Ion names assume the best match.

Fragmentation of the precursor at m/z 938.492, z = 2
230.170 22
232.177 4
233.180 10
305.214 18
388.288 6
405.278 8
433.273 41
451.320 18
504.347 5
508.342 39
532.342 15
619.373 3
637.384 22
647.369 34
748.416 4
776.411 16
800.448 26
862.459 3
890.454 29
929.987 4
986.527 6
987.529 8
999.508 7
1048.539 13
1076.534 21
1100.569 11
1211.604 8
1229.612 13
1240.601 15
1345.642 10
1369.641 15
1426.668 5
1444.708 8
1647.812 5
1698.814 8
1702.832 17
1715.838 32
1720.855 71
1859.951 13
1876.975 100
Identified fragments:
305.214	intact tag
405.278	a1
433.273	b1
451.320	y1
504.347	a2
508.342	y2
532.342	b2
619.373	a3
637.384	y3
647.369	b3
748.416	a4
776.411	b4
800.448	y4
862.459	a5
890.454	b5
986.527	y5
1048.539	a6
1076.534	b6
1100.569	y6
1211.604	y7-H2O
1229.612	y7
ID: (tmtpro)-QVDENWYEGK(tmtpro)
Estimated probability: 0.99
PTMs: a TMTpro tag on the N-terminus and a TMTpro tag on K10
Formula: C72[13C]14H128N16[15N]4O26
Matched intensity: 50%
Backbone bonds with an ion: 9 of 9
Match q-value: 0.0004
Order not shown by the fragments: none

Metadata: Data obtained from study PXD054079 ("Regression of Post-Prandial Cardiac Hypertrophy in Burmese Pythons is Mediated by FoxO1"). Sample species: Python bivittatus. The sample: material: heart ventricle tissue; mixed: pooled feeding timepoints (TMT multiplex). Peptides were produced with trypsin as the protease. The instrument in this experiment was Q Exactive HF-X. Fragment peaks have been charge-reduced to 1+ wherever their charge could be determined.